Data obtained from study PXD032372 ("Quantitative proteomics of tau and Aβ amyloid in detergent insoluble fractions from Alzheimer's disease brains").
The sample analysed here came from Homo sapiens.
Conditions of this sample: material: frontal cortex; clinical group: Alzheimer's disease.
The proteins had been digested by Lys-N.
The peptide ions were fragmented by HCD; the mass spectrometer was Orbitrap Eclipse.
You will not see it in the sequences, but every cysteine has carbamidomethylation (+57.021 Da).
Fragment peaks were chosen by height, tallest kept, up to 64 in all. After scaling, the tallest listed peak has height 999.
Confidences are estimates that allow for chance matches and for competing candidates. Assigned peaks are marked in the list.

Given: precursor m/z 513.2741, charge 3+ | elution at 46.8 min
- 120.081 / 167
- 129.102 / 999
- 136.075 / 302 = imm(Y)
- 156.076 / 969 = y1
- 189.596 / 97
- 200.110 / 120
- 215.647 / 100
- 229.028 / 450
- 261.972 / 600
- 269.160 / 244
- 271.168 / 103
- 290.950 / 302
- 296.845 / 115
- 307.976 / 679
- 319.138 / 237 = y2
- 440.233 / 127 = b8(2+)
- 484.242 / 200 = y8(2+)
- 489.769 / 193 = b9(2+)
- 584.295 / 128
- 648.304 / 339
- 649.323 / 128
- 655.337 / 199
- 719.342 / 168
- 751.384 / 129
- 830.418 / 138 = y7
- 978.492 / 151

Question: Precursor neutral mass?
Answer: 1536.800 Da = 3 × (m/z − 1.00728).

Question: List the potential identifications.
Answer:
  KLTDIHGNVLQYH | 99%

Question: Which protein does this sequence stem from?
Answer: 3'(2'),5'-bisphosphate nucleotidase 1 (BPNT1, O95861), residues 261 to 273.